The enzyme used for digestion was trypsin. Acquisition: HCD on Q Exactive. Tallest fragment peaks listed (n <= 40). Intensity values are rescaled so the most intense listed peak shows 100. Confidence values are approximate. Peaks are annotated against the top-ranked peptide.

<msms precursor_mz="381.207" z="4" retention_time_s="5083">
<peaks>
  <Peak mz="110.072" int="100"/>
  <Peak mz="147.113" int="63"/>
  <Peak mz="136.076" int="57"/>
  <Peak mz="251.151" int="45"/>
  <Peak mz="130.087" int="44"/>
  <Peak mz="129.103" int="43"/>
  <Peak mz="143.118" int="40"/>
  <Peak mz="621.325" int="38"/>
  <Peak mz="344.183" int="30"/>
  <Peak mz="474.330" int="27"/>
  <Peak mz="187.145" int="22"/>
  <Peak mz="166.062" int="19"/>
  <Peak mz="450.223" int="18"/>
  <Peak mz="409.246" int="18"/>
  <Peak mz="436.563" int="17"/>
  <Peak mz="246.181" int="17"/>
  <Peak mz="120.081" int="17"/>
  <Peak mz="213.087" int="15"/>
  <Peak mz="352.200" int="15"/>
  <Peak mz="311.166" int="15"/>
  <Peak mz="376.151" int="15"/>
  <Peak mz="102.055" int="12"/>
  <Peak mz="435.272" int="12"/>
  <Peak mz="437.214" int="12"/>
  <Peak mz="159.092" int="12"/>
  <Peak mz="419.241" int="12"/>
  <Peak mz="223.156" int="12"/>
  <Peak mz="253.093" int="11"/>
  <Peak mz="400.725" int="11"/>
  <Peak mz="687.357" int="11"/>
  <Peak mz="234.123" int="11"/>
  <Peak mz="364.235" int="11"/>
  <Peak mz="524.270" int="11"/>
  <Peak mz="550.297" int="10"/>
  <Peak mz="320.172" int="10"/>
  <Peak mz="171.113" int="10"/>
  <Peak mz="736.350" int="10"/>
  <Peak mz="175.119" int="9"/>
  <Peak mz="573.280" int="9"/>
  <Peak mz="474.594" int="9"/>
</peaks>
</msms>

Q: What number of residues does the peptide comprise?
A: It has 13 residues.

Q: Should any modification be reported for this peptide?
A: No, none.

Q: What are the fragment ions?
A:
147.113,y1 +K
246.181,y2 +V
409.246,y3 +Y
524.270,y4 +D
621.325,y5 +P
311.166,y5(2+)
736.350,y6 +D
437.214,y7(2+) +H
436.563,y11(3+)
352.200,b3 +TIH
129.103,y1-H2O
130.087,y1-NH3
187.145,a2
213.087,int. DP
223.156,int. IH-CO
251.151,int. IH
253.093,int. HD
364.235,int. IHL
376.151,int. PDY
435.272,int. HLLA
110.072,imm H
136.076,imm Y

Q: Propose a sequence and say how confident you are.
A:
1. TIHLLAHDPDYVK (near certain)

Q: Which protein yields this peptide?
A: Sister chromatid cohesion protein PDS5 homolog B (PDS5B, Q5F3U9, Gallus gallus), residues 995 to 1007 (shared; other genes: 9).

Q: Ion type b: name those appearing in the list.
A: b3.

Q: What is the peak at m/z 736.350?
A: You are looking at y6 at m/z 736.350, which corresponds to the last 6 residues (DPDYVK), charge 1+.